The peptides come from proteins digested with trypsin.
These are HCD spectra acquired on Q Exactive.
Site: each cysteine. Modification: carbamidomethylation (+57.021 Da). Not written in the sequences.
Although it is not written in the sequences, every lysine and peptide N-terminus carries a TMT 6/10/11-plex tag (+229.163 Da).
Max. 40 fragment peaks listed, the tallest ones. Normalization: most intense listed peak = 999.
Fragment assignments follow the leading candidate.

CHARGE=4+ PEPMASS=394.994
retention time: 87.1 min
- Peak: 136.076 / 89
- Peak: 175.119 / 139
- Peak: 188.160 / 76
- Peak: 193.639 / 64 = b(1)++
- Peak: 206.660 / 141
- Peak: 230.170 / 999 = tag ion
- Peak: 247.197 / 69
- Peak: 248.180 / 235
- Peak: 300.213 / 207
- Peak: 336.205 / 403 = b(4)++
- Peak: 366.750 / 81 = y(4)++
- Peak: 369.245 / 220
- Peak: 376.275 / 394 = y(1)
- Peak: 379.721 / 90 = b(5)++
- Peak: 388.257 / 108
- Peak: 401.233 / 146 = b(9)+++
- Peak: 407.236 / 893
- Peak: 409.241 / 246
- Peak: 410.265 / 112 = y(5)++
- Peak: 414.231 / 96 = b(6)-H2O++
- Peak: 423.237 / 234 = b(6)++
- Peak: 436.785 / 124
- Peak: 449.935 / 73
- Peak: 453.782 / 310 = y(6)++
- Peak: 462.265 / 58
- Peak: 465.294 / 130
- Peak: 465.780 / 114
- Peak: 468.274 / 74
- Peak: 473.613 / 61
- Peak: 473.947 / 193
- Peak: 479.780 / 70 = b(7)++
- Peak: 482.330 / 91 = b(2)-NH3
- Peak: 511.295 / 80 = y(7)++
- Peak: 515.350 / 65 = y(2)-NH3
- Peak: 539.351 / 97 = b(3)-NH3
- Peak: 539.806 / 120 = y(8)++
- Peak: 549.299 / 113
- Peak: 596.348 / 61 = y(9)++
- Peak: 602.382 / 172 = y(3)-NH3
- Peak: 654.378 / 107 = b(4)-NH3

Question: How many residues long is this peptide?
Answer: Residues: 10.

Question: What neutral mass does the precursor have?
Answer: That works out to 1575.947 Da: (m/z − 1.00728) × 4.

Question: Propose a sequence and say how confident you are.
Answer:
1) RLGDSSLSRK (99%)